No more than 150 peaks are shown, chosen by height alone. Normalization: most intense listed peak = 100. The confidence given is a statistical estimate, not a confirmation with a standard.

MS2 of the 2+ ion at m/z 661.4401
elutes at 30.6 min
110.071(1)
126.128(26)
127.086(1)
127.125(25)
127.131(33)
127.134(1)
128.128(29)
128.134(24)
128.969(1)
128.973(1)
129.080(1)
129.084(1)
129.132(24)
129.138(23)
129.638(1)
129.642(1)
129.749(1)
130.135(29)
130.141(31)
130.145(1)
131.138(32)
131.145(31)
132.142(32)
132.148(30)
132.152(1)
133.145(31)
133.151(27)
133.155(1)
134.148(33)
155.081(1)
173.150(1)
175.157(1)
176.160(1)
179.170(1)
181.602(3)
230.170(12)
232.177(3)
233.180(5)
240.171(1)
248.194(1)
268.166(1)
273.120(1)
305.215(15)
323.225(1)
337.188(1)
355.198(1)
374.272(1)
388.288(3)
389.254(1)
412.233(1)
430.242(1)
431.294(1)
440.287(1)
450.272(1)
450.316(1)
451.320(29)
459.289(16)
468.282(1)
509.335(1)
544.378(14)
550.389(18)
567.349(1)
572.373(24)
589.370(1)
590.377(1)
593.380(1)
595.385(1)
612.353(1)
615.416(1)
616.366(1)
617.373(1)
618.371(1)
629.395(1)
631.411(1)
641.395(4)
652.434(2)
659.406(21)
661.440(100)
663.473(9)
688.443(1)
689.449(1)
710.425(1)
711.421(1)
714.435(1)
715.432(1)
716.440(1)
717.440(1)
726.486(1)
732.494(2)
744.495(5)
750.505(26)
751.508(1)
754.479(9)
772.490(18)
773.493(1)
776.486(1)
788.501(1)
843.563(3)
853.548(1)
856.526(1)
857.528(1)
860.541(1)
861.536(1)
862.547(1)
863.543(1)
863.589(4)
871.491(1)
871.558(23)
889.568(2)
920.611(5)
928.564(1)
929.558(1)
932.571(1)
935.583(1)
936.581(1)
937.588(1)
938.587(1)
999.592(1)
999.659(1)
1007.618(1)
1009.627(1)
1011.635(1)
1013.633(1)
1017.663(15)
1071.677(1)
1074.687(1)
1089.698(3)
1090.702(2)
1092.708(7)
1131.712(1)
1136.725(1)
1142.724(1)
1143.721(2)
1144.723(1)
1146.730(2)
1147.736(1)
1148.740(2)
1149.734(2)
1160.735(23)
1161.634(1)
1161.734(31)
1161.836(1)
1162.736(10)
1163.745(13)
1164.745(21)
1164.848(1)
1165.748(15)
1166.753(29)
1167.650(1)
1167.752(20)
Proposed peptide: [TMTpro]-PGISLVK[TMTpro] [confident]
Formula: C49[13C]14H110N10[15N]4O15
Precursor mass error: +2.3 ppm
Source protein: Collagen alpha-1(VI) chain (Col6a1, Q04857)
Location: 781-787
Organism: Mus musculus
Peak annotations:
* 126.128 = reporter ion
* 127.125 = reporter ion
* 127.131 = reporter ion
* 127.134 = reporter ion
* 128.128 = reporter ion
* 128.134 = reporter ion
* 129.132 = reporter ion
* 129.138 = reporter ion
* 130.135 = reporter ion
* 130.141 = reporter ion
* 130.145 = reporter ion
* 131.138 = reporter ion
* 131.145 = reporter ion
* 132.142 = reporter ion
* 132.148 = reporter ion
* 132.152 = reporter ion
* 133.145 = reporter ion
* 133.151 = reporter ion
* 133.155 = reporter ion
* 134.148 = reporter ion
* 305.215 = tag ion
* 374.272 = a1
* 431.294 = a2
* 451.320 = y1
* 459.289 = b2
* 544.378 = a3
* 550.389 = y2
* 572.373 = b3
* 631.411 = a4
* 641.395 = b4-H2O
* 652.434 = prec-H2O++
* 659.406 = b4
* 661.440 = prec++
* 663.473 = y3
* 732.494 = y4-H2O
* 744.495 = a5
* 750.505 = y4
* 751.508 = y4 isotope
* 754.479 = b5-H2O
* 772.490 = b5
* 773.493 = b5 isotope
* 843.563 = a6
* 853.548 = b6-H2O
* 863.589 = y5
* 871.558 = b6
* 920.611 = y6

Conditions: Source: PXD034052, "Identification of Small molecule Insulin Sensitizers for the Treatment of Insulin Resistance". Organism of origin: Mus musculus. Sample details: multiplex: pooled TMTpro-16plex channels of mixed experimental conditions. The peptides result from digestion with trypsin. Fragmentation: HCD; instrument: Orbitrap Eclipse.